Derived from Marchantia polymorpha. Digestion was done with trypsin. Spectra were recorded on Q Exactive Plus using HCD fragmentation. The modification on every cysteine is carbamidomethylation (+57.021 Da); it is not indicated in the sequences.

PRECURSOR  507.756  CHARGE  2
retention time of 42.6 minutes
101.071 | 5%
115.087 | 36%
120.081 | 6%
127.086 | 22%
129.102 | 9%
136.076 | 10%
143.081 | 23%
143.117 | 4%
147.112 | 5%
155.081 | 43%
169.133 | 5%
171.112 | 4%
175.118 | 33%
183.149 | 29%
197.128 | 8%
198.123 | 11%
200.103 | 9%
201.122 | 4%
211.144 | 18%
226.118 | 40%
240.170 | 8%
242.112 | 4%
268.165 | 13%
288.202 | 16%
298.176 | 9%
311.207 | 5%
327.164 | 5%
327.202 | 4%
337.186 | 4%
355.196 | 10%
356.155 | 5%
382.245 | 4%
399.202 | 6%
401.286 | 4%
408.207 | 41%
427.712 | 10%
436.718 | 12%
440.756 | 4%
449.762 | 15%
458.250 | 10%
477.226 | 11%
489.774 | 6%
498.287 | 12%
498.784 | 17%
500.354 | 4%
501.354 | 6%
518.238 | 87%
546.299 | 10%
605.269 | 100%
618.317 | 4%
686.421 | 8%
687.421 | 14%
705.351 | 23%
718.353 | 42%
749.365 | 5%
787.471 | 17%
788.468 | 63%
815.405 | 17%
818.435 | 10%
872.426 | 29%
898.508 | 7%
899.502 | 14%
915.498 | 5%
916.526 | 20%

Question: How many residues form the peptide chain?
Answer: Its length is 10 residues.

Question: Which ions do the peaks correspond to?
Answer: y1 +R = 175.118, y4 +PMD = 518.238, y5 +S = 605.269, y6 +L = 718.353, y7 +P = 815.405, y7++ = 408.207, y8 +G = 872.426, y8++ = 436.718, b2 +AA = 143.081, b3 +G = 200.103, y7-H2O++ = 399.202, y8-H2O++ = 427.712, a2 = 115.087, internal GP-CO = 127.086, internal GP = 155.081, internal PL-CO = 183.149, internal LS = 201.122, internal PL = 211.144, internal AGP = 226.118, internal GPL = 268.165, internal PLS = 298.176, internal GPLS = 355.196

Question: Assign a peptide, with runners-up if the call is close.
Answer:
  AAGPLSPMDR, probability 99%